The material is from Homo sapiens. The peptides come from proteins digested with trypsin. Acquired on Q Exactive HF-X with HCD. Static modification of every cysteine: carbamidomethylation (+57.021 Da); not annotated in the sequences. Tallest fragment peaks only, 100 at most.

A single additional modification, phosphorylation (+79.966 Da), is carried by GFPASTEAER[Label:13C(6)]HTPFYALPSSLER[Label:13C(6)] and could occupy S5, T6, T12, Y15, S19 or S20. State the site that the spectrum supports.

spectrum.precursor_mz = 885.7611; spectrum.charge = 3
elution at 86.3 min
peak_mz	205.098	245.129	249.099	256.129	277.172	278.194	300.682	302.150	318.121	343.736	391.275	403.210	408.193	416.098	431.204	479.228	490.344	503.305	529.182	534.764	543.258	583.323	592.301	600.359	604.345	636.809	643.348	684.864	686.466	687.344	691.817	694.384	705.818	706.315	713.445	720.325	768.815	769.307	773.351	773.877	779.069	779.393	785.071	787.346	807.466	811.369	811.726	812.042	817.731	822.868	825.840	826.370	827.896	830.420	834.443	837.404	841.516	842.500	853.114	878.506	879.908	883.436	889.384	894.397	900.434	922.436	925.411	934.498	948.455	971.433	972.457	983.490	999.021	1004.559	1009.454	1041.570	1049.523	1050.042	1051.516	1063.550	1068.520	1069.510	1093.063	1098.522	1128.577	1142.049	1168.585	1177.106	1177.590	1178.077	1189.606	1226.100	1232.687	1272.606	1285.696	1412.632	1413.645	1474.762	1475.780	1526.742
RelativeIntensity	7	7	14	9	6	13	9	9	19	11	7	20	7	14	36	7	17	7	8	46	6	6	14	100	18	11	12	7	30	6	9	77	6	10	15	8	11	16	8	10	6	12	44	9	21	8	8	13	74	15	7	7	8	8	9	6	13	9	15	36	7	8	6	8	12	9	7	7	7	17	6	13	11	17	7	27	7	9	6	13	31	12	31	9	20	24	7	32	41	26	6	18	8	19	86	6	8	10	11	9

So it is T12: GFPASTEAER[Label:13C(6)]HT[Phospho]PFYALPSSLER[Label:13C(6)]. Judged by y11²⁺ at 643.348, y9 at 1041.570 and y11 at 1285.696, the fit is to T12 and not to Y15. T12 accounts for y14²⁺ at 883.436 and y16²⁺ at 983.490, which T6 cannot do. Placement on T12 fits y14²⁺ at 883.436, y16²⁺ at 983.490 and y18²⁺ at 1098.522; placement on S5 does not.

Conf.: 0.99
Interpreted peaks:
m/z 205.10: b2
m/z 256.13: internal PAS
m/z 302.15: b3
m/z 408.19: internal PFY
m/z 479.23: internal PFYA
m/z 543.26: b6-H2O
m/z 636.81: b12-H3PO4²⁺
m/z 643.35: y11²⁺
m/z 684.86: y12-H3PO4²⁺
m/z 694.38: y6
m/z 807.47: y7
m/z 817.73: y21³⁺
m/z 834.44: y14-H3PO4²⁺
m/z 853.11: precursor-H3PO4³⁺
m/z 878.51: y8
m/z 883.44: y14²⁺
m/z 889.38: b15²⁺
m/z 934.50: y16-H3PO4²⁺
m/z 972.46: b17-H2O²⁺
m/z 983.49: y16²⁺
m/z 999.02: y17-H3PO4²⁺
m/z 1041.57: y9
m/z 1093.06: y19-H3PO4²⁺
m/z 1098.52: y18²⁺
m/z 1128.58: y20-H3PO4²⁺
m/z 1142.05: y19²⁺
m/z 1177.11: y21-H3PO4²⁺
m/z 1226.10: y21²⁺
m/z 1272.61: b12-H3PO4
m/z 1285.70: y11